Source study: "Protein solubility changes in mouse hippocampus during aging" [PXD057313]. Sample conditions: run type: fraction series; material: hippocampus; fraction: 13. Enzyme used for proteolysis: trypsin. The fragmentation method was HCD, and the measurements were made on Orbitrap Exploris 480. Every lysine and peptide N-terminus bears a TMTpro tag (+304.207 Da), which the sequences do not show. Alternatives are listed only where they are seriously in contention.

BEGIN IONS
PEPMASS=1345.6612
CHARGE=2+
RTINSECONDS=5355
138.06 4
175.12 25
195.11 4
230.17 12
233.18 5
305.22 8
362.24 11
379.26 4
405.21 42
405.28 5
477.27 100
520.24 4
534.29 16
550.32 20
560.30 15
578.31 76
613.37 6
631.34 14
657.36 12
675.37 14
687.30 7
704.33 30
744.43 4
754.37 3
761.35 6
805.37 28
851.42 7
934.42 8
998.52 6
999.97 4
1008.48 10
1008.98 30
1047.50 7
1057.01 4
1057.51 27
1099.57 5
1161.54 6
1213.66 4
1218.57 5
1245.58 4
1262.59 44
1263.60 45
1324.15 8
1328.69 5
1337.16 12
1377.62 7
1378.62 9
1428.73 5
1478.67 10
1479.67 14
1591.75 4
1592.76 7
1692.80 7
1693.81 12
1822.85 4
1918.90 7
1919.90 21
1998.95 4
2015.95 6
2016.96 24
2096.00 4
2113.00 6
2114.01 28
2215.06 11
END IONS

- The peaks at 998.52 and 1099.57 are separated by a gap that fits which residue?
  Spacing 101.05 -> threonine (T), residue mass 101.05.

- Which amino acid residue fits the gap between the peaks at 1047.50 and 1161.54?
  A residue mass of 114.04, that of asparagine (N), matches the observed gap of 114.04.

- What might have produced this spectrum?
  GDTPPPETITDTNLETPSDTER
Confidence: 0.99
Other contenders: -

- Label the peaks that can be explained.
    175.12 y1
  195.11 int. PP
  305.22 whole tag
  362.24 b1
  405.21 y3
  477.27 b2
  520.24 y4
  550.32 a3
  560.30 b3-H2O
  578.31 b3
  657.36 b4-H2O
  675.37 b4
  687.30 y6-NH3
  704.33 y6
  805.37 y7
  934.42 y8
  998.52 b7
  999.97 y18-NH3++
  1008.48 y18++
  1047.50 y9
  1057.01 y19++
  1099.57 b8
  1161.54 y10
  1262.59 y11
  1263.60 y11 isotope
  1337.16 precursor-NH3++
  1377.62 y12
  1378.62 y12 isotope
  1428.73 b11
  1478.67 y13
  1479.67 y13 isotope
  1591.75 y14
  1592.76 y14 isotope
  1692.80 y15
  1693.81 y15 isotope
  1918.90 y17
  2015.95 y18
  2096.00 y19-NH3
  2113.00 y19